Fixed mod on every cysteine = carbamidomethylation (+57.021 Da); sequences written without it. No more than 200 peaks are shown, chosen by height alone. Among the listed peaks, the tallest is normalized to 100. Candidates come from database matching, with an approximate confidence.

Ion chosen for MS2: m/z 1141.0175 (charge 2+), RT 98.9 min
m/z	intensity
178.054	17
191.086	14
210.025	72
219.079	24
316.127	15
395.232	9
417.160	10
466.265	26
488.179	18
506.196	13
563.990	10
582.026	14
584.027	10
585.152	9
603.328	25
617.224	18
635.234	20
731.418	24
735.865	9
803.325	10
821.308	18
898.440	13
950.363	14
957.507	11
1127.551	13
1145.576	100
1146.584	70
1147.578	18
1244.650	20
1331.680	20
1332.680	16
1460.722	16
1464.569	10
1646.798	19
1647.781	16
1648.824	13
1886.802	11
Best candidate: SMTDAEWESVPMADKHAFTK
Match confidence: almost certain, 99%
Chemical formula: C99H149N25O33S2; Mass error: +0.6 ppm; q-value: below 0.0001; Organism: Leishmania tarentolae; Precursor neutral mass: 2280.020 Da; Residues the ladder does not order: S1-M2, T3-A5, P11-D14, F18-K20
Marked peaks:
1145.576 → y10
1146.584 → y10 13C
466.265 → y4
603.328 → y5
731.418 → y6
219.079 → b2
635.234 → b6
1331.680 → y12
1244.650 → y11
1646.798 → y14
1147.578 → y10 13C2
617.224 → b6-H2O
821.308 → b7
488.179 → b5-H2O
1332.680 → y12 13C
1460.722 → y13
316.127 → int. EW
950.363 → b8
191.086 → a2
506.196 → b5
1127.551 → y10-H2O
1886.802 → b17
417.160 → int. TDAE
395.232 → y3

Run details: Organisms in this study: Leishmania tarentolae and Trypanosoma cruzi cruzi. The proteins had been digested by trypsin. The measurements used Q Exactive as the mass spectrometer and HCD for fragmentation.